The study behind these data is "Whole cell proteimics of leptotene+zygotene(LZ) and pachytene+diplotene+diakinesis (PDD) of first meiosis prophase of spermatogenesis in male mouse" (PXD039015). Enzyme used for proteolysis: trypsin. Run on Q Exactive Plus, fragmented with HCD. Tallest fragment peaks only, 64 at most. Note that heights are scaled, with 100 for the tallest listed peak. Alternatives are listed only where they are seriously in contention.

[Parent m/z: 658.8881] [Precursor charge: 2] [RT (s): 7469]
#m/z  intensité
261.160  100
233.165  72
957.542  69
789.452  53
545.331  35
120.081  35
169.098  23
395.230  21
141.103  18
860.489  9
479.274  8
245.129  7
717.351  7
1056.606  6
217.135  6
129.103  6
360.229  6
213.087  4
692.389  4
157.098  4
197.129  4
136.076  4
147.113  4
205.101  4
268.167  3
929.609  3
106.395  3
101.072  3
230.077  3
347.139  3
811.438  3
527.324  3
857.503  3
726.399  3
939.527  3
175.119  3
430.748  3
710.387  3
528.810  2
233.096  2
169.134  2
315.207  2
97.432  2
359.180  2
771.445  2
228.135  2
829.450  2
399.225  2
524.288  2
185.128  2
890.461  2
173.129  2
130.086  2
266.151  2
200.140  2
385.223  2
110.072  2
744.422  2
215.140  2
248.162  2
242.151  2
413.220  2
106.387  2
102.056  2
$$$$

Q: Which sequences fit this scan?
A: {"FLVPAPFPSLTK": 0.99}

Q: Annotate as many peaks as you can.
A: {"imm. F": 120.08, "y1-H2O": 129.10, "y1-NH3": 130.09, "internal-PA-CO": 141.10, "y1": 147.11, "internal-PA": 169.10, "internal-VP-CO": 169.13, "internal-VP": 197.13, "internal-LT": 215.14, "internal-PF-CO": 217.14, "a2": 233.17, "internal-PF": 245.13, "y2": 248.16, "b2": 261.16, "internal-PAP": 266.15, "internal-VPA": 268.17, "b3": 360.23, "y7 2+": 395.23, "internal-PSLT": 399.23, "internal-PAPF": 413.22, "y8 2+": 430.75, "y9 2+": 479.27, "y5-H2O": 527.32, "y10 2+": 528.81, "y5": 545.33, "y7-H2O": 771.45, "y7": 789.45, "y8": 860.49, "y9-H2O": 939.53, "y9": 957.54, "y10": 1056.61}

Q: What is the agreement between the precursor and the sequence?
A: The computed m/z is 658.8843; the error is therefore +5.8 ppm.

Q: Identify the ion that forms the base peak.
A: m/z 261.160 is assigned as b2, that is, the first 2 residues (FL), charge 1+.

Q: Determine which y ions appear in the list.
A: y1, y2, y5, y7, y8, y9 and y10.